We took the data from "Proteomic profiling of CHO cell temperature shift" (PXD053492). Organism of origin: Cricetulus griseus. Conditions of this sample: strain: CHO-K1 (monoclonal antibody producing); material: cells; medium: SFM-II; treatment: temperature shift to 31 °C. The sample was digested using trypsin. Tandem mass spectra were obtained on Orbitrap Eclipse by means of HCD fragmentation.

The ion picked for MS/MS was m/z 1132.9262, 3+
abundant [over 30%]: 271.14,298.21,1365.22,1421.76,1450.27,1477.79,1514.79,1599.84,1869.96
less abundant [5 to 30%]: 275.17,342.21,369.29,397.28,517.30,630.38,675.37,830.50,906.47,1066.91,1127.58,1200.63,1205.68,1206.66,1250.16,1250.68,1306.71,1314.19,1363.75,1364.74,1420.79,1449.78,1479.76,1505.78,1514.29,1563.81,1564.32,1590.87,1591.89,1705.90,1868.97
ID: AQAVEGLTEVEEEELRAELAKVEEEIITLR, probability 60%
Measured neutral mass: 3395.757 Da
Peak identities: 271.14 = b3+ | 1364.74 = y23++ | 1564.32 = y27++ isotope | 1449.78 = y25++ | 1514.29 = y26++ | 1505.78 = y26-NH3++ | 1314.19 = y22++ | 1563.81 = y27++
Apparently also in the isolation window: IIAVYDLGGGTFDISILEIQK [z=2] - 275.17 = y2+ | 298.21 = b3+ | 397.28 = b4+ | 517.30 = y4+ | 630.38 = y5+ | 675.37 = b6+ | 830.50 = y7+ | 1205.68 = y10+ | 1363.75 = y12+ | 1477.79 = y14+ | 1590.87 = y15+ | 1705.90 = y16+ | 1868.97 = y17+